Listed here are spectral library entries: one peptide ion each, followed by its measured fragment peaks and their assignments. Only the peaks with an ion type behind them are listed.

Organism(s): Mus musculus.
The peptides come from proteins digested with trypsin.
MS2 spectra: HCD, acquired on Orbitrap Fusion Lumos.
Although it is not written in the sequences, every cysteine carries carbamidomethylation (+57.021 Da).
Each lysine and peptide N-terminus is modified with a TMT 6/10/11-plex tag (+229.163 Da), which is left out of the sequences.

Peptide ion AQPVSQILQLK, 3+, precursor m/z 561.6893
169.133|76 internal PV-CO
197.128|65 internal PV
214.155|38 internal QI-CO
216.098|122 internal SQ
230.170|225 whole tag
242.150|94 internal QI
266.149|34 internal PVS-H2O
273.212|20 a1
284.161|39 internal PVS
301.207|110 b1
329.181|35 internal SQI
376.275|813 y1
401.271|29 a2
412.219|20 internal QPVS
429.265|1000 b2
489.359|666 y2
526.318|32 b3
597.392|101 a4
599.408|69 y3-H2O
600.390|194 y3-NH3
617.418|499 y3
625.386|359 b4
684.422|20 a5
694.408|157 b5-H2O
712.419|209 b5
713.476|32 y4-NH3
730.501|400 y4
812.482|121 a6
822.466|146 b6-H2O
840.477|748 b6
843.585|82 y5
925.567|49 a7
953.560|181 b7
1058.676|30 y7
1066.646|47 b8
Est. probability: 99%

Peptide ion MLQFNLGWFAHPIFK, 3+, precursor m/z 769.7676
110.071|136 Imm-H
120.081|200 Imm-F
159.092|361 Imm-W
230.170|1000 whole tag
361.210|187 b1
376.275|416 y1
474.295|136 b2
523.344|455 y2
574.358|117 a3
602.354|489 b3
636.428|156 y3
733.480|621 y4
749.420|159 b4
863.463|268 b5
870.538|111 y5
976.548|175 b6
1033.569|291 b7
1034.573|311 b7 iso1
Est. probability: 99%